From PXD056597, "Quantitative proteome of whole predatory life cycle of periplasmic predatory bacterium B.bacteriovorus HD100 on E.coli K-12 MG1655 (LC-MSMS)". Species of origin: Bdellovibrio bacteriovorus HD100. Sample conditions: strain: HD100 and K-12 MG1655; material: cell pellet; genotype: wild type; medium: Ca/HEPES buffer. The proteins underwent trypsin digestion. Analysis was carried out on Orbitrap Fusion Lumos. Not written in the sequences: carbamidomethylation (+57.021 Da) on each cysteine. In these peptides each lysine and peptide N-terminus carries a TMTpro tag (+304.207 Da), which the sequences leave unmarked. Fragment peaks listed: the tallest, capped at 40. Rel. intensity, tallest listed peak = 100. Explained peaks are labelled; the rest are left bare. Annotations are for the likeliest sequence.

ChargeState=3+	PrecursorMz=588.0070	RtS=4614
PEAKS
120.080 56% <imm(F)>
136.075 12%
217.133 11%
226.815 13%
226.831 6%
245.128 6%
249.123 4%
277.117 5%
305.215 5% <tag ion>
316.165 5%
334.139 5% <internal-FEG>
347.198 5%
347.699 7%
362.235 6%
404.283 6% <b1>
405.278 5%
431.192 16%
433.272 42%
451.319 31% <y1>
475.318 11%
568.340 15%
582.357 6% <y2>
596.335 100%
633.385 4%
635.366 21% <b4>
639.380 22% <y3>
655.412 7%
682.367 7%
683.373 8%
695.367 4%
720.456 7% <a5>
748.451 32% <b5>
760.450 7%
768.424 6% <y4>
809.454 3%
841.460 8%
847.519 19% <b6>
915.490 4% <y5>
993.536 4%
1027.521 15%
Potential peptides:
1. VSSGLVFEGMK, 0.99
Calculated mass: 1760.9992 Da
Precursor mass error: -0.0 ppm
Share of listed intensity explained: 39%
Order taken from the database: S2-G4